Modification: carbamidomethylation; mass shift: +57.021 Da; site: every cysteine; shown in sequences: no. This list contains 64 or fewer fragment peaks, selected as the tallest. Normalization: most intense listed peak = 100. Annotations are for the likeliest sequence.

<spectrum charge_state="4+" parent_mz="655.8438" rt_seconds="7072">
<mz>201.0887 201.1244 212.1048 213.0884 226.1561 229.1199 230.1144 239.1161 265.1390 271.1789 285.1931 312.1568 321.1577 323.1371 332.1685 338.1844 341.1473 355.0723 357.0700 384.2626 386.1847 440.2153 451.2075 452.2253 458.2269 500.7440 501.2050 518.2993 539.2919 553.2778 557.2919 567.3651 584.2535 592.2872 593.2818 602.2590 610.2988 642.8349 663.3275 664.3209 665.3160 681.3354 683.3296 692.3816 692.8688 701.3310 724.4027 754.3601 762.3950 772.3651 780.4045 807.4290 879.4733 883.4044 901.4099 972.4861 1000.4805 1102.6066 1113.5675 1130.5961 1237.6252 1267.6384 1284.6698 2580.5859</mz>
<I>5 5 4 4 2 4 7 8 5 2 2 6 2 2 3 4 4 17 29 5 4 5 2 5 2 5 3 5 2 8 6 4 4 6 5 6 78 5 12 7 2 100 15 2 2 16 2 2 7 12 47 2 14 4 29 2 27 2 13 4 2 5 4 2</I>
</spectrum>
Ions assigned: none
What it could be: not identified
Neutral mass: 2619.346 Da

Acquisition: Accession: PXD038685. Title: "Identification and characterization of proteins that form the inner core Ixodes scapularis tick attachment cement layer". Organisms in this study: Ixodes scapularis and Oryctolagus cuniculus. Conditions of this sample: extract: urea protein extract, trypsin digest. Cleaved with trypsin. Acquisition instrument: Q Exactive HF.